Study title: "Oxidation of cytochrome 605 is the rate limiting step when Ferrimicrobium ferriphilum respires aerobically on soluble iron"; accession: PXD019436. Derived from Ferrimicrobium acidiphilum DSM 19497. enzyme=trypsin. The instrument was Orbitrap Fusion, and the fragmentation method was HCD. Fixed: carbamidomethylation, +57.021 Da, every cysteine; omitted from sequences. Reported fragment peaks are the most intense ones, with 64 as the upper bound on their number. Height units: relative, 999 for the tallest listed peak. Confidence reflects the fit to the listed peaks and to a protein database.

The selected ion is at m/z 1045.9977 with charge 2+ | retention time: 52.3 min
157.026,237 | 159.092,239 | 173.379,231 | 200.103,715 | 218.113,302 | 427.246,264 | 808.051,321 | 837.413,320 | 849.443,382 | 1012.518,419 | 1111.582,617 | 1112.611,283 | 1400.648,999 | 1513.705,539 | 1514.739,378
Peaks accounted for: 200.103 (y2-H2O), 218.113 (y2), 849.443 (b7), 1111.582 (b9), 1400.648 (b11)
Candidate sequences: {"LLNELEHYVCEITGMAQA": "90%"}
PTMs: only the fixed ones; Calculated mass: 2089.9813 Da; Share of listed intensity explained: 48%; Bond coverage: 4 of 17; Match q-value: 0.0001; Source protein: glycine dehydrogenase (aminomethyl-transferring) (gcvPB, A0A0D8FXH1); Protein positions: 132-149; Species: Ferrimicrobium acidiphilum; Observed mass: 2089.981 Da